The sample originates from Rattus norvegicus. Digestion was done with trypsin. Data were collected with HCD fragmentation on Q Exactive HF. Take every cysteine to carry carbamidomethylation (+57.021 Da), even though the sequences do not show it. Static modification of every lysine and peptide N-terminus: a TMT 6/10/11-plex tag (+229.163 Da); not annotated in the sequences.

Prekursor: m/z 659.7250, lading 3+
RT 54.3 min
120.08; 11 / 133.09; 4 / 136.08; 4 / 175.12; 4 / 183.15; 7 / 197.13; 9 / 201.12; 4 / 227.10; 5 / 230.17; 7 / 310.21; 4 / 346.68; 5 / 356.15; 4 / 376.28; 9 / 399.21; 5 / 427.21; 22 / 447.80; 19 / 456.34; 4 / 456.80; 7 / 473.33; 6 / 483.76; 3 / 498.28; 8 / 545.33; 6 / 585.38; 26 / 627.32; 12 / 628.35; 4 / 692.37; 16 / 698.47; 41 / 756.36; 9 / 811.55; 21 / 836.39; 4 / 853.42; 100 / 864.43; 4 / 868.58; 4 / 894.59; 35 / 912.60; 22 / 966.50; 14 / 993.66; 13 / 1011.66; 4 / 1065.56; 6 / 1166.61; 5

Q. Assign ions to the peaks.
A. [(175.12, "y1 +R"), (399.21, "y3 +HS"), (498.28, "y4 +V"), (627.32, "y5 +E"), (756.36, "y6 +E"), (853.42, "y7 +P"), (427.21, "y7++"), (966.50, "y8 +L"), (483.76, "y8++"), (1065.56, "y9 +V"), (1166.61, "y10 +T"), (456.34, "b2 +LL"), (585.38, "b3 +E"), (698.47, "b4 +I"), (811.55, "b5 +L"), (912.60, "b6 +T"), (1011.66, "b7 +V"), (836.39, "y7-NH3"), (894.59, "b6-H2O"), (993.66, "b7-H2O"), (201.12, "int TV"), (227.10, "int PE"), (310.21, "int VLP"), (356.15, "int PEE"), (230.17, "whole tag")]

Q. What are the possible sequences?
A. LLEILTVLPEEVHSR, secure

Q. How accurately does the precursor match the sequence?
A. With a calculated m/z of 659.7242, the error comes to +1.1 ppm.

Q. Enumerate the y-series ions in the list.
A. y1, y3, y4, y5, y6, y7, y8, y9 and y10.

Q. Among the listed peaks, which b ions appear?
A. b2, b3, b4, b5, b6 and b7.